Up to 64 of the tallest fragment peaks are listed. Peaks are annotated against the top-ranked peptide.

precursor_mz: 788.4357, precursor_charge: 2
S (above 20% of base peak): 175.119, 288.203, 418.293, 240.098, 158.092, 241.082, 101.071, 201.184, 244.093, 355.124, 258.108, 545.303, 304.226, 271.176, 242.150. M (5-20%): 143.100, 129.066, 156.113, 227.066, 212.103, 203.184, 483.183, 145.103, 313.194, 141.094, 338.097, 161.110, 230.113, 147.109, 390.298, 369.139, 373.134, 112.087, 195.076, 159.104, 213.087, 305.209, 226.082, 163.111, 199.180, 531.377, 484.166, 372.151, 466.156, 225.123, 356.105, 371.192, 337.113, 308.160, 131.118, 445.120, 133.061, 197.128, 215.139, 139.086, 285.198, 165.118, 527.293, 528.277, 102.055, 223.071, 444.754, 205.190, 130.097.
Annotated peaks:
Q immonium	101.07
E immonium	102.06
R-NH3 immonium	112.09
y1-NH3	158.09
y1	175.12
y2-NH3	271.18
y2	288.20
cleaved tag	305.21
internal-EQD-H2O	355.12
internal-LQE	371.19
internal-QDQ	372.15
internal-EQD	373.13
a1	390.30
b1	418.29
y4-H2O	527.29
y4-NH3	528.28
b2	531.38
y4	545.30
Suggested sequence: [iTRAQ8plex]-LLQEQDQELR
ID confidence: almost certain
Close rivals: none
Modified residues: an iTRAQ 8-plex tag on the N-terminus
Monoisotopic mass: 1574.8571 Da
Explained intensity: 40%
Cleavages seen: 5 of 9
Protein match: Protein regulator of cytokinesis 1 (Prc1, A0A8I6APJ5)
Measured neutral mass: 1574.857 Da
Stretches of unproven order: Q3-D6, Q7-E8

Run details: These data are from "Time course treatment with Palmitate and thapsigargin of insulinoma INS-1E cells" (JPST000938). The sample was prepared from Rattus rattus. Conditions of this sample: material: INS-1E insulinoma cells; strain: INS-1E. Proteins were subjected to digestion with trypsin. Fragment spectra were generated by HCD and measured on LTQ Orbitrap Velos.